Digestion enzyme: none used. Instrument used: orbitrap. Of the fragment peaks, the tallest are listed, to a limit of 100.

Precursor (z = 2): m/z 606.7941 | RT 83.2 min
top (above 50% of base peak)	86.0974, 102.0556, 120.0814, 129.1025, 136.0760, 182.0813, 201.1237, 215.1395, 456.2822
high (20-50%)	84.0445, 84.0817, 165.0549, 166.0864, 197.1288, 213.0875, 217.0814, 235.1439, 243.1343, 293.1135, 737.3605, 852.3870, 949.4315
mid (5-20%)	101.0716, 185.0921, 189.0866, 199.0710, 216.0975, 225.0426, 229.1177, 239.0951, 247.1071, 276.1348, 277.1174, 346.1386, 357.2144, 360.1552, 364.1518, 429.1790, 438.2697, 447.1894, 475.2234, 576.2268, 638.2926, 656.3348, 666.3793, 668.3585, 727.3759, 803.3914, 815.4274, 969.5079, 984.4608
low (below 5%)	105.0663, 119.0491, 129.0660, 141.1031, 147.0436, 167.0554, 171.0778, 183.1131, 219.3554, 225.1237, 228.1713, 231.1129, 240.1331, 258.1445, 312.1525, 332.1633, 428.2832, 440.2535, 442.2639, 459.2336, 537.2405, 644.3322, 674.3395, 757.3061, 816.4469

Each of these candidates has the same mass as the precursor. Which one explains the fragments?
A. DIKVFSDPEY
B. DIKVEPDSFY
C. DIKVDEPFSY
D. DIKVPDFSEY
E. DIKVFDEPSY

D = DIKVPDFSEY. Matches among the b and y ions: 6 for A, 6 for B, 6 for C, 8 for D and 6 for E.

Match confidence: 99%
Assignments: 182.0813 y(1)+ | 757.3061 y(6)+ | 984.4608 y(8)+ | 229.1177 b(2)+ | 357.2144 b(3)+ | 456.2822 b(4)+ | 668.3585 b(6)+ | 815.4274 b(7)+ | 293.1135 y(2)-H2O+ | 438.2697 b(4)-H2O+ | 201.1237 a(2)+ | 428.2832 a(4)+ | 185.0921 int PD-CO | 189.0866 int SE-CO | 197.1288 int VP | 199.0710 int SE-H2O | 213.0875 int PD | 217.0814 int SE | 228.1713 int KV | 312.1525 int VPD | 346.1386 int FSE-H2O | 360.1552 int PDF | 364.1518 int FSE | 440.2535 int KVPD | 447.1894 int PDFS | 576.2268 int PDFSE | 84.0445 immonium E-H2O | 84.0817 immonium K-NH3 | 86.0974 immonium L/I | 102.0556 immonium E | 120.0814 immonium F | 136.0760 immonium Y